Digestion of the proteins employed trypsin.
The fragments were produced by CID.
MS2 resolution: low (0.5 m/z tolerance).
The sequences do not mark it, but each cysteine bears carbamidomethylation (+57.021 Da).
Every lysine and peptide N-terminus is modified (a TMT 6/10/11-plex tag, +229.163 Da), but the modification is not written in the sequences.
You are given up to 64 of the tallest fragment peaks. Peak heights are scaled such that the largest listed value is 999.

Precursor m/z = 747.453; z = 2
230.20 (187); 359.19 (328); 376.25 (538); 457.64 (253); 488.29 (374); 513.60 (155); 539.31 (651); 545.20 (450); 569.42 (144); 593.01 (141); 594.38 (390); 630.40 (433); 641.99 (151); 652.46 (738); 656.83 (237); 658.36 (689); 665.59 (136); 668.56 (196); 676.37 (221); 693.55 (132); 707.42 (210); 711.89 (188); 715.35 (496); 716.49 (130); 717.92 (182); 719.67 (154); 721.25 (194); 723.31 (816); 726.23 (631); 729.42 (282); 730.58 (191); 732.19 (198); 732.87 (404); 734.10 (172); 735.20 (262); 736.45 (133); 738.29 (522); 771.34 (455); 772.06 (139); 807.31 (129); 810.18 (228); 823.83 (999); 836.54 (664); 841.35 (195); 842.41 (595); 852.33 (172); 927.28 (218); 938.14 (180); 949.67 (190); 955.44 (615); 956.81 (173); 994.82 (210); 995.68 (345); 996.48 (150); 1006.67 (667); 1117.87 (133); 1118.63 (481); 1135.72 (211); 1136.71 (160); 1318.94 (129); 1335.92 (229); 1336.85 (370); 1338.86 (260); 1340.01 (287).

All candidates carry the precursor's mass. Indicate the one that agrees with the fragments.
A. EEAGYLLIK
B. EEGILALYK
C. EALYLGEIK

B, EEGILALYK. Match counts for b and y ions: 7 for A, 16 for B and 4 for C.

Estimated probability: 0.99
Ion assignments:
b1 359.19
y1 376.25
b2 488.29
y2 539.31
b3 545.20
y3 652.46
b4 658.36
y4 723.31
precursor-H2O^2 738.29
b5 771.34
y5 836.54
b6 842.41
y6 949.67
b7 955.44
y7 1006.67
b8 1118.63
y8 1135.72
y8 iso1 1136.71